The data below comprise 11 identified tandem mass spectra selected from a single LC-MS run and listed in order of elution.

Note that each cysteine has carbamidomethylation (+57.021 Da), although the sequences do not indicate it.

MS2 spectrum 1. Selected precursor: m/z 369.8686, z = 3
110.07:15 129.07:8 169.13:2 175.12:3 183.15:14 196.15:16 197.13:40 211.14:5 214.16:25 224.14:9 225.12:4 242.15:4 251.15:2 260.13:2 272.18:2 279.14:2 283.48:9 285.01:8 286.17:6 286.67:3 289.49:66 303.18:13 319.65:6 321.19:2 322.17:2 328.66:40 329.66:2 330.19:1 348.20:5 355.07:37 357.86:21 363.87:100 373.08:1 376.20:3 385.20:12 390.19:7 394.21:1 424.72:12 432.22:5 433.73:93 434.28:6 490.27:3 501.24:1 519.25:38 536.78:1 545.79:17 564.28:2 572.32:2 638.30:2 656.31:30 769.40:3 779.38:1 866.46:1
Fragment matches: 110.07 = Imm-H; 175.12 = y1; 183.15 = internal IP-CO; 211.14 = internal IP; 214.16 = a2; 224.14 = b2-H2O; 225.12 = b2-NH3; 242.15 = b2; 251.15 = internal IH; 260.13 = y4++; 286.17 = b5-H2O++; 289.49 = y7+++; 303.18 = y2; 319.65 = y5-H2O++; 321.19 = b3-H2O; 328.66 = y5++; 348.20 = internal PIH; 363.87 = prec-H2O+++; 376.20 = y6-H2O++; 385.20 = y6++; 394.21 = b7-H2O++; 424.72 = y7-H2O++; 432.22 = y3; 433.73 = y7++; 434.28 = b4-H2O; 490.27 = y8++; 501.24 = y4-H2O; 519.25 = y4; 564.28 = internal PIHSE; 572.32 = b5-NH3; 638.30 = y5-H2O; 656.31 = y5; 769.40 = y6
Candidates, best first:
  QIPIHSEQR - confident, 99%
Theoretical neutral mass: 1106.5833 Da; Precursor error: +0.6 ppm; Share of listed intensity explained: 75%; From protein: Zinc phosphodiesterase ELAC protein 2 (ELAC2, Q9BQ52)

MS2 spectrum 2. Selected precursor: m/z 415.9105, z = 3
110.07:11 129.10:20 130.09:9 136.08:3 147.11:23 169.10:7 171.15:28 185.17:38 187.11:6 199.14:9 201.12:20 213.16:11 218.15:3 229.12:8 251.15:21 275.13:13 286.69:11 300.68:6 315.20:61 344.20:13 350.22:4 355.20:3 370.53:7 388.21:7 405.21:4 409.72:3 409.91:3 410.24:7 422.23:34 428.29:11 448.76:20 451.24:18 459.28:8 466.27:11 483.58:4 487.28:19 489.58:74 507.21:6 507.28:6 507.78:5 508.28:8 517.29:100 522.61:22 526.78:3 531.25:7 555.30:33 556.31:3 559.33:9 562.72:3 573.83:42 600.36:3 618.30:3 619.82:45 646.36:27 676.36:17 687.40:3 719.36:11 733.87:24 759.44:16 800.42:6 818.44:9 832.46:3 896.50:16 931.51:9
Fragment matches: 110.07 = Imm-H; 129.10 = y1-H2O; 130.09 = y1-NH3; 147.11 = y1; 169.10 = internal PA; 185.17 = a2; 201.12 = y2-NH3; 213.16 = b2; 218.15 = y2; 251.15 = internal LH; 275.13 = internal HH; 300.68 = b5++; 315.20 = y3; 344.20 = b6++; 350.22 = b3; 388.21 = internal LHH; 409.72 = b7++; 409.91 = prec-H2O+++; 410.24 = prec-NH3+++; 428.29 = y4; 448.76 = y8++; 459.28 = a4; 466.27 = b8++; 487.28 = b4; 508.28 = y9-H2O++; 517.29 = y9++; 559.33 = y5; 573.83 = y10++; 600.36 = b5; 646.36 = y6; 687.40 = b6; 759.44 = y7; 800.42 = b7-H2O; 818.44 = b7; 896.50 = y8; 931.51 = b8
Candidates, best first:
  VLHHISMIPAK - confident, 99%
Theoretical neutral mass: 1244.7063 Da; Precursor error: +2.7 ppm; Share of listed intensity explained: 60%; From protein: Zinc phosphodiesterase ELAC protein 2 (ELAC2, Q9BQ52)

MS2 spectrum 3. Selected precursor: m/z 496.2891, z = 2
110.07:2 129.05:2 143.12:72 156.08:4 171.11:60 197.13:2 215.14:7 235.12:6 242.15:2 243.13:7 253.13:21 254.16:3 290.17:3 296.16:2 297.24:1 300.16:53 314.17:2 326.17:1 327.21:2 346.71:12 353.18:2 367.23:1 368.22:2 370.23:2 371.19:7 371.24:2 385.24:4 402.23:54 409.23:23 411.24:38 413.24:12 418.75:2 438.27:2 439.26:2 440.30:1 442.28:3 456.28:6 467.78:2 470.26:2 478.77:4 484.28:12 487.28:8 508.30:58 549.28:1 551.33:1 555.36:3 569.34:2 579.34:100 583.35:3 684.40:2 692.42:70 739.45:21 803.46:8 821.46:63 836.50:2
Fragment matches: 110.07 = Imm-H; 143.12 = a2; 156.08 = y1; 171.11 = b2; 215.14 = internal IE-CO; 235.12 = y2-H2O; 243.13 = internal IE; 253.13 = y2; 254.16 = internal RP; 290.17 = y5++; 296.16 = internal ELA-H2O; 300.16 = b3; 314.17 = internal ELA; 327.21 = internal AVR; 346.71 = y6++; 370.23 = b7++; 385.24 = a4; 402.23 = y7-H2O++; 409.23 = y3; 411.24 = y7++; 413.24 = b4; 418.75 = b8++; 440.30 = internal LAVR; 456.28 = a5; 467.78 = y8++; 484.28 = b5; 487.28 = prec-H2O++; 508.30 = y4; 579.34 = y5; 583.35 = b6; 692.42 = y6; 739.45 = b7; 803.46 = y7-H2O; 821.46 = y7; 836.50 = b8
Candidates, best first:
  GIELAVRPH - confident, 99%
Theoretical neutral mass: 990.5611 Da; Precursor error: +2.6 ppm; Share of listed intensity explained: 94%; From protein: Zinc phosphodiesterase ELAC protein 2 (ELAC2, Q9BQ52)

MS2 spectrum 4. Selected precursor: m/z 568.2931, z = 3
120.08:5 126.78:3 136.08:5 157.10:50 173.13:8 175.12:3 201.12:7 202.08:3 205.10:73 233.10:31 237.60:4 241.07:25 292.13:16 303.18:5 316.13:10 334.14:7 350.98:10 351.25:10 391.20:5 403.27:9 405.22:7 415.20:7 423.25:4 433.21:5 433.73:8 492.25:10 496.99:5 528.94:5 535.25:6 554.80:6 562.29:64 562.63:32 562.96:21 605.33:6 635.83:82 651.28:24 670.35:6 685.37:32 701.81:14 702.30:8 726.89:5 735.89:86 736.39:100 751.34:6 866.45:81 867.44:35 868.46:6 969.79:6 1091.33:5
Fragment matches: 136.08 = Imm-Y; 173.13 = internal TV-CO; 175.12 = y1; 201.12 = internal TV; 205.10 = a2; 233.10 = b2; 292.13 = internal YQ; 303.18 = y2; 316.13 = b3-H2O; 334.14 = b3; 391.20 = internal VYQ; 405.22 = a4; 415.20 = b4-H2O; 433.21 = b4; 433.73 = y7++; 492.25 = internal TVYQ; 562.29 = prec-H2O+++; 635.83 = y10++; 685.37 = y11++; 726.89 = y12-H2O++; 735.89 = y12++; 736.39 = y12++ 13C; 866.45 = y7
Candidates, best first:
  TMTVYQIPIHSEQR - probable, 90%
Theoretical neutral mass: 1701.8508 Da; Precursor error: +3.9 ppm; Share of listed intensity explained: 67%; From protein: Zinc phosphodiesterase ELAC protein 2 (ELAC2, Q9BQ52)

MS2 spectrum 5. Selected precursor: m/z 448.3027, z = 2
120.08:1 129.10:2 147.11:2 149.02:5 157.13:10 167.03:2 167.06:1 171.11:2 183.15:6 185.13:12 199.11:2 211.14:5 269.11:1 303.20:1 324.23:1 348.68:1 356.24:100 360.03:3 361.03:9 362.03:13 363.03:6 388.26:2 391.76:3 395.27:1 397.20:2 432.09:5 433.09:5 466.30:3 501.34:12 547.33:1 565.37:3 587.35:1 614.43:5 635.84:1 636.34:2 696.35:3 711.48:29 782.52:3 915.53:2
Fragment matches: 129.10 = y1-H2O; 147.11 = y1; 157.13 = a2; 171.11 = internal AV; 183.15 = internal PI-CO; 185.13 = b2; 211.14 = internal PI; 324.23 = internal PII; 356.24 = y7++; 388.26 = y4; 391.76 = y8++; 395.27 = b4; 466.30 = internal PIIAA; 501.34 = y5; 565.37 = internal PIIAAV; 614.43 = y6; 711.48 = y7; 782.52 = y8
Candidates, best first:
  IAPIIAAVK - confident, 99%
Theoretical neutral mass: 894.5902 Da; Precursor error: +0.7 ppm; Share of listed intensity explained: 75%; From protein: Zinc phosphodiesterase ELAC protein 2 (ELAC2, Q9BQ52)

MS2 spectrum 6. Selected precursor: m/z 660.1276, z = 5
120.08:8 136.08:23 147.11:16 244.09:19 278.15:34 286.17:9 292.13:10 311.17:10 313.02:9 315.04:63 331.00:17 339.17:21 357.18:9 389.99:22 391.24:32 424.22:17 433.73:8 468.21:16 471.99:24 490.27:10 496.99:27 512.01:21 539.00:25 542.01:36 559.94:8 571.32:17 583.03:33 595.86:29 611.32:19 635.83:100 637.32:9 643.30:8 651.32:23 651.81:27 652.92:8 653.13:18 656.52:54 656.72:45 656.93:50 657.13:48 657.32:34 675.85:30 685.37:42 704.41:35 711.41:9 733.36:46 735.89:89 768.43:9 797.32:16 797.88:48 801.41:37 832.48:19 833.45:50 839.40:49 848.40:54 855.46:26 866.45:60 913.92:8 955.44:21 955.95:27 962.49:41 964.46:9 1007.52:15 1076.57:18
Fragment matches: 136.08 = Imm-Y; 292.13 = internal YQ; 424.22 = y10+++; 433.73 = y7++; 490.27 = y8++; 611.32 = b11++; 635.83 = y10++; 643.30 = b17+++; 656.52 = prec-H2O^5; 656.72 = prec-NH3^5; 675.85 = b12++; 685.37 = y11++; 733.36 = b13++; 735.89 = y12++; 797.88 = b14++; 801.41 = y13++; 832.48 = b8; 839.40 = b15-H2O++; 848.40 = b15++; 866.45 = y7; 913.92 = b16++; 955.44 = b17-H2O++; 955.95 = b17-NH3++; 964.46 = b17++
Candidates, best first:
  LAVRPHSAPEYEDETMTVYQIPIHSEQR - probable, 90%
Theoretical neutral mass: 3295.5932 Da; Precursor error: +2.6 ppm; Share of listed intensity explained: 47%; From protein: Zinc phosphodiesterase ELAC protein 2 (ELAC2, Q9BQ52)

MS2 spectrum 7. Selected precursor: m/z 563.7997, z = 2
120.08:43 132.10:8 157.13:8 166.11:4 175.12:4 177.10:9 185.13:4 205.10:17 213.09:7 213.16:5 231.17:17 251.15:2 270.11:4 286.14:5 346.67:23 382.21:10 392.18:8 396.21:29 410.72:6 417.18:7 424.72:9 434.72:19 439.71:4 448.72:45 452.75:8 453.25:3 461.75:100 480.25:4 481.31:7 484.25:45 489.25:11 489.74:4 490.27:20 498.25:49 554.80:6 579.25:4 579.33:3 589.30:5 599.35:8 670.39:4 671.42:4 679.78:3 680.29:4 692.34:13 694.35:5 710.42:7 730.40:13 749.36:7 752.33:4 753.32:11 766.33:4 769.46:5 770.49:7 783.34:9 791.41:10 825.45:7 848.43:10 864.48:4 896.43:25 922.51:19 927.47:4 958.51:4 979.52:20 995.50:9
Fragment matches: 120.08 = Imm-F; 132.10 = y1; 177.10 = a2; 205.10 = b2; 213.09 = internal PD; 213.16 = y2-H2O; 231.17 = y2; 251.15 = internal HL; 270.11 = internal GPD; 392.18 = b7++; 417.18 = b4; 439.71 = b8-H2O++; 448.72 = b8++; 452.75 = y8-H2O++; 453.25 = y8-NH3++; 461.75 = y8++; 480.25 = internal TQHL; 481.31 = y4; 489.25 = b9-H2O++; 489.74 = b9-NH3++; 490.27 = y9++; 498.25 = b9++; 554.80 = prec-H2O++; 579.25 = internal PDTQH; 692.34 = internal PDTQHL; 710.42 = y6; 783.34 = b7; 825.45 = y7; 896.43 = b8; 922.51 = y8; 979.52 = y9; 995.50 = b9
Candidates, best first:
  FGPDTQHLVL - confident, 99%
Theoretical neutral mass: 1125.5819 Da; Precursor error: +2.7 ppm; Share of listed intensity explained: 64%; From protein: Zinc phosphodiesterase ELAC protein 2 (ELAC2, Q9BQ52)

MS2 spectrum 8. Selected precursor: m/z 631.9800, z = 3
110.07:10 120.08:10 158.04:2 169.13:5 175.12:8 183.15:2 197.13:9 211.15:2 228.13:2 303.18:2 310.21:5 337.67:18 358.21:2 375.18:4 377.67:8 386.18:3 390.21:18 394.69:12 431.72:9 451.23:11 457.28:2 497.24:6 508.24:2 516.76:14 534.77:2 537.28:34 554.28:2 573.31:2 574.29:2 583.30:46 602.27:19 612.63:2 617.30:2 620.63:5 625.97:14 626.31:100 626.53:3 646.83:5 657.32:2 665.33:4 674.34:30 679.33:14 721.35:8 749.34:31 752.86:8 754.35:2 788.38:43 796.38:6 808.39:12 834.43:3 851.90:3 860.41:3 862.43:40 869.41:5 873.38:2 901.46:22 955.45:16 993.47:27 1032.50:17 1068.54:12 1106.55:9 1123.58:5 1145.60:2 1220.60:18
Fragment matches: 110.07 = Imm-H; 120.08 = Imm-F; 175.12 = y1; 228.13 = internal LN; 303.18 = y2; 337.67 = y5++; 375.18 = b6++; 386.18 = y6-NH3++; 390.21 = y3; 394.69 = y6++; 431.72 = b7++; 451.23 = y7++; 497.24 = b8++; 508.24 = y8-NH3++; 516.76 = y8++; 537.28 = y4; 573.31 = y9++; 602.27 = b5; 625.97 = prec-H2O+++; 626.31 = prec-NH3+++; 646.83 = y10++; 674.34 = y5; 679.33 = b11++; 749.34 = b6; 752.86 = b12++; 788.38 = y6; 796.38 = b13++; 834.43 = a7; 851.90 = b14-NH3++; 860.41 = b14++; 862.43 = b7; 869.41 = y14++; 901.46 = y7; 993.47 = b8; 1032.50 = y8; 1106.55 = b9; 1145.60 = y9; 1220.60 = b10
Candidates, best first:
  RMNAEFIMLNHFSQR - confident, 99%
Theoretical neutral mass: 1892.9138 Da; Precursor error: +2.3 ppm; Share of listed intensity explained: 78%; From protein: Zinc phosphodiesterase ELAC protein 2 (ELAC2, Q9BQ52)

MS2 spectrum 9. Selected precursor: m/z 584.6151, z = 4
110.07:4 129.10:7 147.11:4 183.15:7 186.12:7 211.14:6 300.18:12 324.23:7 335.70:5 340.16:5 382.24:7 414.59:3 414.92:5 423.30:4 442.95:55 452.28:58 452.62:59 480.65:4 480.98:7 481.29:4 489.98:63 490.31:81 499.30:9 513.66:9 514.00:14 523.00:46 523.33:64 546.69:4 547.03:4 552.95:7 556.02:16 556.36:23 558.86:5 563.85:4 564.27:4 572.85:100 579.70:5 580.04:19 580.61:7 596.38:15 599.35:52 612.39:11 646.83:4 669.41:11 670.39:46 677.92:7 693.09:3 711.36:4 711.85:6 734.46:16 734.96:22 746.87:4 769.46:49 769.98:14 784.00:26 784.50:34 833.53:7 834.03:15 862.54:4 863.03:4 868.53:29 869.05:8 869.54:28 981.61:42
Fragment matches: 110.07 = Imm-H; 129.10 = y1-H2O; 147.11 = y1; 183.15 = internal PL-CO; 186.12 = internal GK; 211.14 = internal PL; 300.18 = y5++; 324.23 = internal PLL; 335.70 = y6++; 340.16 = internal PNQ; 382.24 = b11+++; 414.59 = b12+++; 414.92 = b12+++ 13C; 423.30 = internal PLLV; 452.28 = b13+++; 452.62 = b13+++ 13C; 489.98 = b14+++; 490.31 = b14+++ 13C; 499.30 = b5; 523.00 = b15+++; 523.33 = b15+++ 13C; 556.02 = b16+++; 556.36 = y15+++; 563.85 = b11-H2O++; 572.85 = b11++; 579.70 = b17+++; 596.38 = y11++; 599.35 = y5; 612.39 = b6; 669.41 = b7; 670.39 = y6; 677.92 = b13++; 734.46 = b14++; 734.96 = b14++ 13C; 769.46 = y7; 769.98 = y14++; 784.00 = b15++; 784.50 = b15++ 13C; 833.53 = b16++; 834.03 = y15++; 862.54 = y16++; 868.53 = y8; 869.05 = b17++; 981.61 = y9
Candidates, best first:
  RALASLGKPLHPLLVVAPNQLK - confident, 99%
Theoretical neutral mass: 2334.4264 Da; Precursor error: +2.1 ppm; Share of listed intensity explained: 84%; From protein: Zinc phosphodiesterase ELAC protein 2 (ELAC2, Q9BQ52)

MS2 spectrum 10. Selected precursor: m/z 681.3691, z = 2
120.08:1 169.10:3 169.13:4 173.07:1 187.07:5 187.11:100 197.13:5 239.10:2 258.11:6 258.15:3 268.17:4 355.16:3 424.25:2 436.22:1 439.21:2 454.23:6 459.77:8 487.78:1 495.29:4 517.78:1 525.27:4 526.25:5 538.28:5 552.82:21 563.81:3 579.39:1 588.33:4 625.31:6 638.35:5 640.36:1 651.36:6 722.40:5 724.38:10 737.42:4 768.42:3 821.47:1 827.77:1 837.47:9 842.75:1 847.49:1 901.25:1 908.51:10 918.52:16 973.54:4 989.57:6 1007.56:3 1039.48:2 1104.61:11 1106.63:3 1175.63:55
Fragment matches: 169.10 = y2-H2O; 169.13 = internal PV-CO; 187.07 = b2; 187.11 = y2; 197.13 = internal PV; 258.11 = b3; 258.15 = y3; 268.17 = internal APV; 355.16 = b4; 436.22 = b5-H2O; 439.21 = internal VHMA; 454.23 = b5; 525.27 = b6; 526.25 = y5; 552.82 = y11++; 579.39 = internal PVALVV; 588.33 = b12++; 625.31 = y6; 638.35 = b7; 724.38 = y7; 737.42 = b8; 837.47 = y8; 908.51 = y9; 973.54 = b10; 1007.56 = y10; 1104.61 = b11; 1175.63 = b12
Candidates, best first:
  ADAPVALVVHMAPA - confident, 99%
Theoretical neutral mass: 1360.7173 Da; Precursor error: +4.7 ppm; Share of listed intensity explained: 80%; From protein: Zinc phosphodiesterase ELAC protein 2 (ELAC2, Q9BQ52)

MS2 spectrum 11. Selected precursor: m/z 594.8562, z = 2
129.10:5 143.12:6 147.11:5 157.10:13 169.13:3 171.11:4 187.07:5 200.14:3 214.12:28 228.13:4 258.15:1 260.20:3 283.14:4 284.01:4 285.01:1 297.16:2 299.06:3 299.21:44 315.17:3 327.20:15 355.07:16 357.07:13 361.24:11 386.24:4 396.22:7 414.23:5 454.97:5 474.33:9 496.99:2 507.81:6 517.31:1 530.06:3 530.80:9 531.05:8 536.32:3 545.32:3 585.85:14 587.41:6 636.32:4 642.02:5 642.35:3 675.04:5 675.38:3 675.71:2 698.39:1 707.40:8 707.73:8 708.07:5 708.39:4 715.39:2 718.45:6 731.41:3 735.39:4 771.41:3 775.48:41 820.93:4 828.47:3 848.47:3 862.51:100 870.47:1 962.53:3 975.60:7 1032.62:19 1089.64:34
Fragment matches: 129.10 = a2; 143.12 = internal GL-CO; 147.11 = y1; 157.10 = b2; 171.11 = internal GL; 214.12 = b3; 228.13 = internal GGL; 258.15 = internal GLS; 260.20 = y2; 299.21 = a4; 315.17 = internal GGLS; 327.20 = b4; 361.24 = y3; 386.24 = a5; 396.22 = b5-H2O; 414.23 = b5; 474.33 = y4; 507.81 = y10-H2O++; 536.32 = y11-H2O++; 545.32 = y11++; 585.85 = prec-H2O++; 587.41 = y5; 715.39 = b8; 718.45 = y6; 775.48 = y7; 828.47 = b9; 862.51 = y8; 975.60 = y9; 1032.62 = y10; 1089.64 = y11
Candidates, best first:
  VGGLSGMILTLK - confident, 99%
Theoretical neutral mass: 1187.6948 Da; Precursor error: +2.6 ppm; Share of listed intensity explained: 73%; From protein: Zinc phosphodiesterase ELAC protein 2 (ELAC2, Q9BQ52)

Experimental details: Organism of origin: Homo sapiens. Fragmentation by HCD.